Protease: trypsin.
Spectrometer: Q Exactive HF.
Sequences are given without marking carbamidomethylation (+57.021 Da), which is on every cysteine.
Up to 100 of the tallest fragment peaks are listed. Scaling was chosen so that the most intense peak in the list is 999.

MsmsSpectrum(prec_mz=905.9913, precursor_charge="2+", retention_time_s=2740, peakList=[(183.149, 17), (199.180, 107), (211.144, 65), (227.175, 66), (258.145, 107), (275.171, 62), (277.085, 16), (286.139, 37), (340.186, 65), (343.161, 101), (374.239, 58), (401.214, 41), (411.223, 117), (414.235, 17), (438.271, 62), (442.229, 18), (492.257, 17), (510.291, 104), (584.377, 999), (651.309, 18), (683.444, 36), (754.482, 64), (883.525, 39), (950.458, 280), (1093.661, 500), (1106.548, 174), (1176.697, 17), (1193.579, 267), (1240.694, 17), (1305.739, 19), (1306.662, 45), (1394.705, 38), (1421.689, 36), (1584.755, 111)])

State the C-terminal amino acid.
Lysine, K.

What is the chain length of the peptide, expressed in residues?
The peptide is 17 residues long.

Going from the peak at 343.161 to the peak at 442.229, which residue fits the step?
gap=99.068; residue=valine (V); residue mass=99.068

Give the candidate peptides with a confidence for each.
GDLGVEMPLESVPLVQK
Chance of being right: 0.99

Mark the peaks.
[(275.171, "y2"), (374.239, "y3"), (584.377, "y5"), (683.444, "y6"), (1240.694, "y11"), (286.139, "b3"), (343.161, "b4"), (442.229, "b5"), (258.145, "a3"), (414.235, "a5"), (340.186, "internal-PLE"), (438.271, "internal-PLVQ")]

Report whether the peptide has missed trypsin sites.
No missed sites.

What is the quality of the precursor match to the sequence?
The calculated m/z comes out at 905.9846, for an error of +7.4 ppm.

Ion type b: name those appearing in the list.
b3, b4 and b5.

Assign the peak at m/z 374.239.
m/z 374.239 is labelled y3, which refers to the last 3 residues (VQK), charge 1+.